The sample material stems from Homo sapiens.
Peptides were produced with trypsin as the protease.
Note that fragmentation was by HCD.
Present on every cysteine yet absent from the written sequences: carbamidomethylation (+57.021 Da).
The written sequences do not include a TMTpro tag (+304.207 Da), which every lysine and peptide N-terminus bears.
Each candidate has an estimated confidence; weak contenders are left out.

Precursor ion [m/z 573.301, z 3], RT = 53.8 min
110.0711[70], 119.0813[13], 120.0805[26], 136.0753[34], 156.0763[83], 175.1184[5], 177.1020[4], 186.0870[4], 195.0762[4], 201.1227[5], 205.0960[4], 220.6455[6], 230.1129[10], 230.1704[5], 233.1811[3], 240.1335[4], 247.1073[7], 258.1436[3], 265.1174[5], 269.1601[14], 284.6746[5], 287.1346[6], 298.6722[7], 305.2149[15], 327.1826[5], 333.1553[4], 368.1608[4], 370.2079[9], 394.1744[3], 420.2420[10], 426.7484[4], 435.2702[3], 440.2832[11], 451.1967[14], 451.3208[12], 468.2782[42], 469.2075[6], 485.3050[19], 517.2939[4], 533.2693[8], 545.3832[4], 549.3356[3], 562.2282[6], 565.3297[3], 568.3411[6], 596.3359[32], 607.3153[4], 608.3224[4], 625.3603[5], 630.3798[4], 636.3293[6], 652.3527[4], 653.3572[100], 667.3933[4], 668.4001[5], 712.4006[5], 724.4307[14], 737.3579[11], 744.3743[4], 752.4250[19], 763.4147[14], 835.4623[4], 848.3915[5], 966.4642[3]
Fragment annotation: 156.0763: y1, 269.1601: y2, 370.2079: y3, 533.2693: y4, 737.3579: y6, 966.4642: y8, 468.2782: b1, 596.3359: b2, 653.3572: b3, 752.4250: b4, 848.3915: y7-NH3, 636.3293: b3-NH3, 835.4623: b5-H2O, 440.2832: a1, 568.3411: a2, 625.3603: a3, 724.4307: a4, 177.1020: int. GF-CO, 186.0870: int. QG, 201.1227: int. VT, 205.0960: int. GF, 230.1129: int. TQ, 240.1335: int. GVT-H2O, 247.1073: int. YT-H2O, 258.1436: int. GVT, 265.1174: int. YT, 287.1346: int. TQG, 333.1553: int. QGF, 368.1608: int. GFY, 469.2075: int. GFYT, 110.0711: imm. H, 120.0805: imm. F, 136.0753: imm. Y, 305.2149: intact tag
ID: YQGVTQGFYTIH
Confidence: 99%
Molecular formula: C74[13C]7H117N17[15N]2O22
Matched intensity: 76%
Bond coverage: 9 of 11
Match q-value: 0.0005
Protein match: WD repeat-containing protein 26 (WDR26, Q9H7D7)
Order not shown by the fragments: T5-Q6, G7-F8